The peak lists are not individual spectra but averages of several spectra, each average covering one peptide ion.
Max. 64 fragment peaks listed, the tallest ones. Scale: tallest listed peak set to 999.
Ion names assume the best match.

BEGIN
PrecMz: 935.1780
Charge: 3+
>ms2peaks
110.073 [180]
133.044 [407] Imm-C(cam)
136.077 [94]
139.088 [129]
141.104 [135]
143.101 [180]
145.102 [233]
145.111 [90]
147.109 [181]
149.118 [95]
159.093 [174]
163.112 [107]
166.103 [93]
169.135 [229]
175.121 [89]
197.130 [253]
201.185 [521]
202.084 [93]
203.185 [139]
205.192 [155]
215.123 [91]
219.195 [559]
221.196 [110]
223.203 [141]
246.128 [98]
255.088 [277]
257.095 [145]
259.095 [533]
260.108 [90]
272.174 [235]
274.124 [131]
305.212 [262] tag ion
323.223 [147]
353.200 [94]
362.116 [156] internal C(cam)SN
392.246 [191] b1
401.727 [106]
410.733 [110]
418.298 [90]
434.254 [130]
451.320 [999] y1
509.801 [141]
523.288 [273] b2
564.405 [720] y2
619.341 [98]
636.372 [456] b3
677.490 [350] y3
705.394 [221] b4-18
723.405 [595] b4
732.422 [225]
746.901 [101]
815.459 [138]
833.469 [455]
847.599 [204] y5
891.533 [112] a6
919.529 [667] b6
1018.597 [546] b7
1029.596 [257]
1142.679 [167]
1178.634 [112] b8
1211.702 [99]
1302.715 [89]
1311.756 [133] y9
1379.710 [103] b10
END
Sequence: (itraq8)-SMISPVVC(cam)SNIDDFSGLIIK(itraq8) (prob. 99%)
Elemental formula: C110[13C]14H207N29[15N]2O37S2; Theoretical neutral mass: 2802.5121 Da; Share of listed intensity explained: 45%; Cleavages seen: 13 of 19; Protein: PTS system N-acetylglucosamine-specific EIICBA component (nagE, P09323); Location: 612-631; Residues the ladder does not order: P5-V6, S9-N10, D12-S15, G16-L17

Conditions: Sample species: Escherichia coli. Fragmented by HCD.